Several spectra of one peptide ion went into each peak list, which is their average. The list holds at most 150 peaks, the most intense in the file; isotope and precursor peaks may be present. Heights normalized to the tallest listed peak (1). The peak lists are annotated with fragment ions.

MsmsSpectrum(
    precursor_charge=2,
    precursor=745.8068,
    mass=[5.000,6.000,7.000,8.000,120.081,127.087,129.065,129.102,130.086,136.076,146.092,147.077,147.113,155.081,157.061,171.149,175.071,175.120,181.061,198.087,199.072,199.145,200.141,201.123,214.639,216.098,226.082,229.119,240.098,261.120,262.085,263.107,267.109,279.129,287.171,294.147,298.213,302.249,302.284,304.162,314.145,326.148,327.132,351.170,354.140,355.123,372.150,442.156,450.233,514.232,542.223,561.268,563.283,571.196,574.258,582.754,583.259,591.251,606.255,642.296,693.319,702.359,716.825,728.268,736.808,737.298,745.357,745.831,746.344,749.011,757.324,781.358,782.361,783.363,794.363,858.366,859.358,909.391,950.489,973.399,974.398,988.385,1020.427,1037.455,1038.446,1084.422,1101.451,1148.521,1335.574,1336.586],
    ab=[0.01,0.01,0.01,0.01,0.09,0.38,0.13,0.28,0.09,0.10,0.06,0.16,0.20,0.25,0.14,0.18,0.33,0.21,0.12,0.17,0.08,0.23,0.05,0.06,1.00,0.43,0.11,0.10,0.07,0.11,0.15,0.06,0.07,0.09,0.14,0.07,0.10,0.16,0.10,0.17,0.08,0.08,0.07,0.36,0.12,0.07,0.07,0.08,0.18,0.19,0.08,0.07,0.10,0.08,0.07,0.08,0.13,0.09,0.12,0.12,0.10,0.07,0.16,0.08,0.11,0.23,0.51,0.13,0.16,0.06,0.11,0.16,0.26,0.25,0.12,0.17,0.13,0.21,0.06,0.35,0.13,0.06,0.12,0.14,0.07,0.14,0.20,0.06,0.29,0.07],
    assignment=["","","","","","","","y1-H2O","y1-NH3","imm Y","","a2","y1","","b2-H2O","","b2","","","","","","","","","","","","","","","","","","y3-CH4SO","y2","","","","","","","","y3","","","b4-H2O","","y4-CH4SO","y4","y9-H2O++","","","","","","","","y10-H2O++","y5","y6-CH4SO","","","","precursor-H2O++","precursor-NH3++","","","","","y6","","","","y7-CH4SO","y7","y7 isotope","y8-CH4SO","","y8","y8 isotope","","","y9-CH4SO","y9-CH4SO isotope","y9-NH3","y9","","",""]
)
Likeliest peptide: SSSQQDTDQYGM(+15.99)K
Confidence in the match: very strong, 99%
Mods: oxidation on M12
Molecular formula: C58H91N17O27S
Matched intensity: 37%
Bonds covered: 10 of 12
Order not shown by the fragments: S3-Q4

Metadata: The origin of the sample is Escherichia coli. Fragmentation: HCD.